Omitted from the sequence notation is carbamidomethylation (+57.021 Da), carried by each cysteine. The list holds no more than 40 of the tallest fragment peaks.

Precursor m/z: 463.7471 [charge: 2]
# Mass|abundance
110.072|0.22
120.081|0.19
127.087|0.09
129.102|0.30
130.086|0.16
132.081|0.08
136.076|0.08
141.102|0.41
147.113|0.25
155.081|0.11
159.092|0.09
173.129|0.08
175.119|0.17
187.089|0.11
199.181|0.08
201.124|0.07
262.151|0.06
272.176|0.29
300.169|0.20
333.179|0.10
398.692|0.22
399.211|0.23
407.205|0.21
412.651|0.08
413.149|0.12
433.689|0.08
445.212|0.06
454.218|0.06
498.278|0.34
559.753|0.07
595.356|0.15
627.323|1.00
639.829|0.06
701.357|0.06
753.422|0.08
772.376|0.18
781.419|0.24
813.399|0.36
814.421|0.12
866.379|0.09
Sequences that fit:
- LWEVHSR (very high, 99%)
PTMs: none
Formula: C42H63N13O11
Monoisotopic mass: 925.4770 Da
Precursor mass error: +2.9 ppm
Source protein: F-box/WD repeat-containing protein 8 (Fbxw8, Q8BIA4)
Protein positions: 508-514
Protein's organism: Mus musculus
Measured neutral mass: 925.480 Da
Peak annotations: 110.07 (Imm-H), 159.09 (Imm-W), 175.12 (y1), 262.15 (y2), 272.18 (a2), 300.17 (b2), 333.18 (b5(2+)), 398.69 (y6-17(2+)), 399.21 (y3), 407.21 (y6(2+)), 498.28 (y4), 627.32 (y5), 813.40 (y6)

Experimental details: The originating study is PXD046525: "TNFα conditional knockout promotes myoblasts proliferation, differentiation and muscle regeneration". Organism: Mus musculus. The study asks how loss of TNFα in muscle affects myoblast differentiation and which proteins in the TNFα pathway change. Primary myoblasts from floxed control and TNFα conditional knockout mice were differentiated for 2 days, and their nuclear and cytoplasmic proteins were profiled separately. Sample details: material: primary myoblasts; genotype: floxed control (Tnf flox); time: 2 days differentiation; extract: nuclear protein fraction. The digesting enzyme was trypsin. Instrument: Orbitrap Exploris 480, HCD.